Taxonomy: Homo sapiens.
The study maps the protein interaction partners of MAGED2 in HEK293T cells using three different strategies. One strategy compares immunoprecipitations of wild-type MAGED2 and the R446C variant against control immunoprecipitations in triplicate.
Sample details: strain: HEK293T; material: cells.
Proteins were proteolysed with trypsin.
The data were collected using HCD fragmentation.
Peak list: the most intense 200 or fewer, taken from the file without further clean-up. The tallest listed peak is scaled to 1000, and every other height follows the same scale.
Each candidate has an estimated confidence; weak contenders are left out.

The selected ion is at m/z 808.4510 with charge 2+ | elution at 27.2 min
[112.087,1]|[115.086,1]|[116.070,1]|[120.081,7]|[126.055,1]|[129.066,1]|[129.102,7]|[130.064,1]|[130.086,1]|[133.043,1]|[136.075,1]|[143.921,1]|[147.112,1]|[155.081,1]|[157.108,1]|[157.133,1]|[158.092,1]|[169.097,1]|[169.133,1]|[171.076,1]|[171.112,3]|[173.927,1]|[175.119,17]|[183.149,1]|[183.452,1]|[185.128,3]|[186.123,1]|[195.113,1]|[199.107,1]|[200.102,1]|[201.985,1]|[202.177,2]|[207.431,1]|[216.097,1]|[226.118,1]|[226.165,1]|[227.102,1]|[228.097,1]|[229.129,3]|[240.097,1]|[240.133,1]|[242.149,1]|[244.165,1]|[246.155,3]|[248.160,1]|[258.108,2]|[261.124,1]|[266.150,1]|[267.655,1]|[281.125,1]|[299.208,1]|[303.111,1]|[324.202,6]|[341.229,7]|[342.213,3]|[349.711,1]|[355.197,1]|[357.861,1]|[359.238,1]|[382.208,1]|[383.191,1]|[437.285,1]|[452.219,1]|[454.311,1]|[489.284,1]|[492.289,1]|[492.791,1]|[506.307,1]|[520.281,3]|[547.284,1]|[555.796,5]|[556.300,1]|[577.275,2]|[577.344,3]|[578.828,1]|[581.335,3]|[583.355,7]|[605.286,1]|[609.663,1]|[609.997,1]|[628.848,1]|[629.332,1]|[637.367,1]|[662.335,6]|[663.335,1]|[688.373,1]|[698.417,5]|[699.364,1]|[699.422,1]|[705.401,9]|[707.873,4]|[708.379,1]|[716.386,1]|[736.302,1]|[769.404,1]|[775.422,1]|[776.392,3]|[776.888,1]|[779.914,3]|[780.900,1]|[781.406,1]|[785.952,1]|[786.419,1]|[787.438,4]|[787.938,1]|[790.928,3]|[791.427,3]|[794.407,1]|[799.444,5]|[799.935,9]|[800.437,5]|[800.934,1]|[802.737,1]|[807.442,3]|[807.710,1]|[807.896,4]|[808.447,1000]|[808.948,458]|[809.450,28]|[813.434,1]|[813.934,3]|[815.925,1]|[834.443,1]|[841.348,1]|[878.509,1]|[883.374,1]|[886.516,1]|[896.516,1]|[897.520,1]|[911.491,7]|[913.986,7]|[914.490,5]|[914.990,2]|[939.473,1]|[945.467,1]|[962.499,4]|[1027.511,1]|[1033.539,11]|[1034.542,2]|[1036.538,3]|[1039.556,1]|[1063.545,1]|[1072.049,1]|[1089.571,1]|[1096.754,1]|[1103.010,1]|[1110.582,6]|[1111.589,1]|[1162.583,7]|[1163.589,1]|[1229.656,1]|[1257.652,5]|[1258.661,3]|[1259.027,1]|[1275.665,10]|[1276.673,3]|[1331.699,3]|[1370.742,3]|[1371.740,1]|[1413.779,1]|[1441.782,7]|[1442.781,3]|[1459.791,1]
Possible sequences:
1. LARLEAQEQAFLAR	99%
Formula: C71H118N22O21
Precursor error: +2.0 ppm
Bond coverage: 12 of 13
Protein's organism: Homo sapiens
Neutral mass: 1614.887 Da
Annotated peaks:
m/z 112.087: R-NH3 immonium
m/z 120.081: F immonium
m/z 157.108: y1-H2O
m/z 157.133: a2
m/z 158.092: y1-NH3
m/z 175.119: y1
m/z 185.128: b2
m/z 200.102: internal-AQ
m/z 229.129: y2-NH3
m/z 240.097: internal-QE-H2O
m/z 246.155: y2
m/z 258.108: internal-QE
m/z 324.202: b3-NH3
m/z 341.229: b3
m/z 342.213: y3-NH3
m/z 359.238: y3
m/z 437.285: b4-NH3
m/z 454.311: b4
m/z 489.284: y4-NH3
m/z 506.307: y4
m/z 520.281: b9²⁺
m/z 547.284: b10-NH3²⁺
m/z 555.796: b10²⁺
m/z 556.300: b10²⁺ M+1
m/z 577.344: y5
m/z 583.355: b5
m/z 629.332: b11²⁺
m/z 637.367: b6-NH3
m/z 688.373: y6-NH3
m/z 705.401: y6
m/z 707.873: y12-NH3²⁺
m/z 708.379: y12-NH3²⁺ M+1
m/z 716.386: y12²⁺
m/z 799.444: p-H2O²⁺
m/z 799.935: p-NH3²⁺
m/z 800.437: p-NH3²⁺ M+1
m/z 800.934: p-NH3²⁺ M+2
m/z 808.447: p²⁺
m/z 808.948: p²⁺ M+1
m/z 809.450: p²⁺ M+2
m/z 834.443: y7
m/z 911.491: b8
m/z 945.467: y8-NH3
m/z 962.499: y8
m/z 1033.539: y9
m/z 1034.542: y9 M+1
m/z 1039.556: b9
m/z 1110.582: b10
m/z 1111.589: b10 M+1
m/z 1162.583: y10
m/z 1163.589: y10 M+1
m/z 1229.656: a11
m/z 1257.652: b11
m/z 1258.661: b11 M+1
m/z 1275.665: y11
m/z 1276.673: y11 M+1
m/z 1370.742: b12
m/z 1371.740: b12 M+1
m/z 1413.779: a13
m/z 1441.782: b13
m/z 1442.781: b13 M+1